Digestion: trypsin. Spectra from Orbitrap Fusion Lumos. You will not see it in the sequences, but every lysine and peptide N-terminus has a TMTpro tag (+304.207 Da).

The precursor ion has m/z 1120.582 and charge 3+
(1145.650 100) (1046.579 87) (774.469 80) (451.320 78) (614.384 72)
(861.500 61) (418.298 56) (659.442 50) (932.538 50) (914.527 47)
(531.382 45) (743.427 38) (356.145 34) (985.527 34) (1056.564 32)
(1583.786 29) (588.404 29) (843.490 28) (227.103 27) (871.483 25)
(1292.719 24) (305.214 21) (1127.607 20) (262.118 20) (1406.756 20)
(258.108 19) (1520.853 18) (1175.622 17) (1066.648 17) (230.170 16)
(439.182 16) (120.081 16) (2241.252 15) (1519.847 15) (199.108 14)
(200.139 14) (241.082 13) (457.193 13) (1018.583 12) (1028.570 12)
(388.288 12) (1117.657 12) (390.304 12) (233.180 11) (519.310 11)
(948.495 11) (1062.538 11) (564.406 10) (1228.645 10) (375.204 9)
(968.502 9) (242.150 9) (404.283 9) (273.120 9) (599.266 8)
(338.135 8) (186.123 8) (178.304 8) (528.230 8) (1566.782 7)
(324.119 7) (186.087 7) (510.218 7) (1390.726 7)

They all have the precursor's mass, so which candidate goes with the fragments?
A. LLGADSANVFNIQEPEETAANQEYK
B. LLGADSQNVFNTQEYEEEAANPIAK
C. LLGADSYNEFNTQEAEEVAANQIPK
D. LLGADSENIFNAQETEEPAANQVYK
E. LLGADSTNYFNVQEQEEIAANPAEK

Option A: LLGADSANVFNIQEPEETAANQEYK. Matches among the b and y ions: 21 for A, 8 for B, 7 for C, 8 for D and 8 for E.

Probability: 0.99
Interpreted peaks: F immonium at 120.081; int AN at 186.087; int EP-CO at 199.108; int EP at 227.103; int IQ at 242.150; int QE at 258.108; int FN at 262.118; int SAN at 273.120; cleaved tag at 305.214; int EPE-H2O at 338.135; int EPE at 356.145; int FNI at 375.204; a1+ at 390.304; b1+ at 418.298; y1+ at 451.320; int PEET at 457.193; int PEETA at 528.230; b2+ at 531.382; b3+ at 588.404; int PEETAA at 599.266; y2+ at 614.384; b4+ at 659.442; y3+ at 743.427; b5+ at 774.469; b6-H2O+ at 843.490; b6+ at 861.500; y4+ at 871.483; b7-H2O+ at 914.527; b7+ at 932.538; y5-NH3+ at 968.502; y5+ at 985.527; a8+ at 1018.583; b8-H2O+ at 1028.570; b8+ at 1046.579; y6+ at 1056.564; a9+ at 1117.657; y7+ at 1127.607; b9+ at 1145.650; y8+ at 1228.645; b10+ at 1292.719; b11+ at 1406.756; b12+ at 1519.847; b12+ 13C at 1520.853; y11+ at 1583.786